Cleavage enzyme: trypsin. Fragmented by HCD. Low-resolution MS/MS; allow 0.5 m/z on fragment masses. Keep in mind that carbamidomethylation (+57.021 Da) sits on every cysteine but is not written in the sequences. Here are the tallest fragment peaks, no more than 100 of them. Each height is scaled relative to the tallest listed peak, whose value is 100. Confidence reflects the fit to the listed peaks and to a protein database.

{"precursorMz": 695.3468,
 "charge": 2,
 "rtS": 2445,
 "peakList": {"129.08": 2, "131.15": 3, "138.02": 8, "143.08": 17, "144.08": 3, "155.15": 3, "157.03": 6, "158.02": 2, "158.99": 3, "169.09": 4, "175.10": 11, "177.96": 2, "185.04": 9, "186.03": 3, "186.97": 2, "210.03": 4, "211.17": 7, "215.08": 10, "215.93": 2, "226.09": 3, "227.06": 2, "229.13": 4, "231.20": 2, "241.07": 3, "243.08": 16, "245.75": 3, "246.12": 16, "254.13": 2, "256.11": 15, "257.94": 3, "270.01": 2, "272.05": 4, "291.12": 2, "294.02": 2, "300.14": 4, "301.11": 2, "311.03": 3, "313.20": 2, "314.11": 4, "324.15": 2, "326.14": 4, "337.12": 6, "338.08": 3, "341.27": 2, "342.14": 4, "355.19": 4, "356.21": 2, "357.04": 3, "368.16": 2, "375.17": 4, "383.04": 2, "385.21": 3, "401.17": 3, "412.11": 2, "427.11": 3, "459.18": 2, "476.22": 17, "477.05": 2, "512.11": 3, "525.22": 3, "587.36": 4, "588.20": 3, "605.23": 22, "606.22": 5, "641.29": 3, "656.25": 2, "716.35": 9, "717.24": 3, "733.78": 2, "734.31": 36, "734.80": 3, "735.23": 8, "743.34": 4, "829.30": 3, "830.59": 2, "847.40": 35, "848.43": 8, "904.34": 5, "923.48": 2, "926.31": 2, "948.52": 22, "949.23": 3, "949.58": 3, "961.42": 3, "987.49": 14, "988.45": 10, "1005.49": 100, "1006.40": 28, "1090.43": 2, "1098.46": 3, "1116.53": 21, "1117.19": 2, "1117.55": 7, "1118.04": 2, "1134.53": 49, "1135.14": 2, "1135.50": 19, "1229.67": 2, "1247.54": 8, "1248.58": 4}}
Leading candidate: AALEGTLEETEAR (almost certain)
Molecular formula: C57H96N16O24; Precursor error: +0.5 ppm; Precursor neutral mass: 1388.679 Da; Residues whose order the peaks leave open: none
Ions assigned: 175.10 [y1], 246.12 [y2], 375.17 [y3], 476.22 [y4], 605.23 [y5], 734.31 [y6], 847.40 [y7], 948.52 [y8], 1005.49 [y9], 1134.53 [y10], 1247.54 [y11], 143.08 [b2], 256.11 [b3], 385.21 [b4], 656.25 [b7], 229.13 [y2-NH3], 459.18 [y4-NH3], 587.36 [y5-H2O], 716.35 [y6-H2O], 829.30 [y7-H2O], 1229.67 [y11-H2O], 525.22 [b6-H2O], 987.49 [y9-H2O or a10], 1116.53 [y10-H2O or a11], 477.05 [y4+i], 606.22 [y5+i], 848.43 [y7+i], 1006.40 [y9+i], 1248.58 [y11+i]